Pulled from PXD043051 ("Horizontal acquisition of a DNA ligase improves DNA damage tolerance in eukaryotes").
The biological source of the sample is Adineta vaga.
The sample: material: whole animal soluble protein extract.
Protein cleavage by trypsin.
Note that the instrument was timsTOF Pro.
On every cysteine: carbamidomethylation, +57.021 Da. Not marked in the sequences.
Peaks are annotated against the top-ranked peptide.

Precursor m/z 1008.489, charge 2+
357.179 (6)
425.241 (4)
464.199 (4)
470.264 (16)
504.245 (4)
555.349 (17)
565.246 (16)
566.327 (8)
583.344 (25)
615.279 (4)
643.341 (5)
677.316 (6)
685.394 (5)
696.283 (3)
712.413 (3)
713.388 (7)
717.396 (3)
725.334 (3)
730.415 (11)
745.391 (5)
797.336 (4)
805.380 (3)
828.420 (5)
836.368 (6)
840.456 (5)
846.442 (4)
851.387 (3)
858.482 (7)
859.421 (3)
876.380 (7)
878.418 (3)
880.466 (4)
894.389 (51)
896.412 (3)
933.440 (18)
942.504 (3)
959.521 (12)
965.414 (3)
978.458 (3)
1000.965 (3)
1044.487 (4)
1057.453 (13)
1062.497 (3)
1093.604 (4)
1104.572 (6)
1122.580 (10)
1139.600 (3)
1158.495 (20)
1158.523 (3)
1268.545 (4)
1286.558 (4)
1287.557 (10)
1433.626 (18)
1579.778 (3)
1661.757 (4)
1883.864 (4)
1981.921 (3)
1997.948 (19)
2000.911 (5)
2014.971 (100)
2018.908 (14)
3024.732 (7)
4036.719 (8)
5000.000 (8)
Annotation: y4 at 464.199 | y5 +T at 565.246 | y6 +M at 696.283 | y7 +T at 797.336 | y8 +P at 894.389 | y9 +Y at 1057.453 | y10 +T at 1158.495 | y11 +Q at 1286.558 | y12 +F at 1433.626 | b4 at 470.264 | b5 +I at 583.344 | b6 +F at 730.415 | b8 +QT at 959.521 | b9 +Y at 1122.580 | y8-H2O at 876.380 | y11-H2O at 1268.545 | b6-NH3 at 713.388 | b7-H2O at 840.456 | b9-H2O at 1104.572 | a5 at 555.349 | IEN internal at 357.179 | ENIF internal at 504.245
Top hit: IIENIFQTYPTMTDDSK
ID confidence: 99%
Molecular formula: C89H138N20O31S; Monoisotopic mass: 2014.9558 Da; Matched intensity: 46%; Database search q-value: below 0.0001; Measured neutral mass: 2014.963 Da; Stretches of unproven order: I1-N4, D14-K17